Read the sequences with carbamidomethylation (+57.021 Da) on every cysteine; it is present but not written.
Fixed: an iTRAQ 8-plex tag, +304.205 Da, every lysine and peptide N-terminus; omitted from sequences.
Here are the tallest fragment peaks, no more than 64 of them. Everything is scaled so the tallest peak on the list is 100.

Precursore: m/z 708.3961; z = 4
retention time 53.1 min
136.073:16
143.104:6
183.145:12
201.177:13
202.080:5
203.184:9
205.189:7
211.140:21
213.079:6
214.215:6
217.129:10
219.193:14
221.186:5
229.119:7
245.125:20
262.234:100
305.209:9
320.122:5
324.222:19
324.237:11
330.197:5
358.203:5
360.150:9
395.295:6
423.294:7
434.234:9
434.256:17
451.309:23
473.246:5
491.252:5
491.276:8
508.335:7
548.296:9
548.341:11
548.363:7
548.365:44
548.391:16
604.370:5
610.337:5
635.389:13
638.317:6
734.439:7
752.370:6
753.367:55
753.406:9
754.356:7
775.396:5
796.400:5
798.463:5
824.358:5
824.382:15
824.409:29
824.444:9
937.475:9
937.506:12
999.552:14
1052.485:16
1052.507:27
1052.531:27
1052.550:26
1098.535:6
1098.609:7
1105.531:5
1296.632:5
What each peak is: 548.365 y_2; 798.463 y_4; 999.552 y_6; 1098.609 y_7; 434.256 b_1; 491.276 b_2; 753.367 b_4; 824.409 b_5; 937.506 b_6; 1052.531 b_7; 1296.632 b_9; 320.122 int. GFD; 423.294 int. PILV; 136.073 immonium Y
Putative peptide: EGFDALDPFIPILVSNYSPK, 99%
Mods: only the fixed ones; Chemical formula: C119[13C]14H204N28[15N]2O37; Precursor mass error: +4.9 ppm; Cleavages seen: 11 of 19; Protein match: Small ribosomal subunit protein mS29 (DAP3, A0ABI7WXA9); Protein positions: 376-395; Organism: Felis catus; Observed mass: 2829.555 Da; Residues the ladder does not order: F3-D4, P8-F9, I10-L13, S15-N16, Y17-S18, P19-K20

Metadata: Source organism: Felis catus. Recorded for this sample: time: 7 days post-infection. Protein cleavage by trypsin. Instrument: TripleTOF 5600.